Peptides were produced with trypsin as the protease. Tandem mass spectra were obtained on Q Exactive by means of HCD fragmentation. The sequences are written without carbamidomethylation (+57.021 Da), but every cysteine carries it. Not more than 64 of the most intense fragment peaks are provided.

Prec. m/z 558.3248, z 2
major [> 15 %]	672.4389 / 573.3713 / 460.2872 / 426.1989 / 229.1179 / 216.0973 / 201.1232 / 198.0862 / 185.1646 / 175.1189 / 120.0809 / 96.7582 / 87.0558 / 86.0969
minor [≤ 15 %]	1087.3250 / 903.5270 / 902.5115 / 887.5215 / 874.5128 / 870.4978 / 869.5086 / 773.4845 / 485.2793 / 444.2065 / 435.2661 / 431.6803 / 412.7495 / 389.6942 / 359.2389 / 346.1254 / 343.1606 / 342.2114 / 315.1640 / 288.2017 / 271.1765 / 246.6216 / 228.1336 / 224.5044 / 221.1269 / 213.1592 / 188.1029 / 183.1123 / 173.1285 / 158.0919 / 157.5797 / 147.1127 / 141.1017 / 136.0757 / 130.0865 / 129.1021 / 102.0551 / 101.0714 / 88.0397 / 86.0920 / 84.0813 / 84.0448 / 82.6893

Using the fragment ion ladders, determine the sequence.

Converting the precursor at m/z 558.3248 (2+) to neutral mass gives 1114.635 Da.

y fragments, read from the C-terminus, starting with one water and one proton (19.018):
y1 175.1189: +156.1011 = R
y2 288.2017: +113.0828 = L/I
y3 359.2389: +71.0372 = A
y4 460.2872: +101.0483 = T
y5 573.3713: +113.0841 = L/I
y6 672.4389: +99.0676 = V
y7 773.4845: +101.0456 = T
y8 887.5215: +114.0370 = N
Delta mass, final y ion to intact peptide (MH+): 228.12 = perhaps D + L/I, or E + V (order unknown)

Starting from a proton (1.007), the b series reads from the N-terminus:
b2 229.1179: +228.1106 = perhaps D + L/I, or E + V, or M + P (order unknown)
b3 343.1606: +114.0427 = N
b4 444.2065: +101.0459 = T

So far the sequence reads (228.1106 Da)NTVLTALR, with masses in place of the unread parts. L is written for L/I.

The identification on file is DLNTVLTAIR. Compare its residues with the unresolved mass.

DL weighs 228.111, for the gap of 228.1106.
Its calculated mass is 1114.635 Da, and the precursor gives 1114.635.

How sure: 0.99
What each peak is: 86.0969 = Imm-L/I, 201.1232 = a2, 573.3713 = y5, 672.4389 = y6, 229.1179 = b2, 175.1189 = y1, 460.2872 = y4, 185.1646 = int VL-CO, 216.0973 = int NT, 426.1989 = b4-H2O, 198.0862 = int NT-H2O, 87.0558 = Imm-N, 773.4845 = y7, 887.5215 = y8, 213.1592 = int VL, 343.1606 = b3, 870.4978 = y8-NH3, 88.0397 = a1, 228.1336 = int LN, 188.1029 = int NT-CO, 359.2389 = y3, 158.0919 = y1-NH3, 444.2065 = b4, 435.2661 = y8-H2O++, 271.1765 = y2-NH3, 288.2017 = y2, 315.1640 = a3, 342.2114 = y3-NH3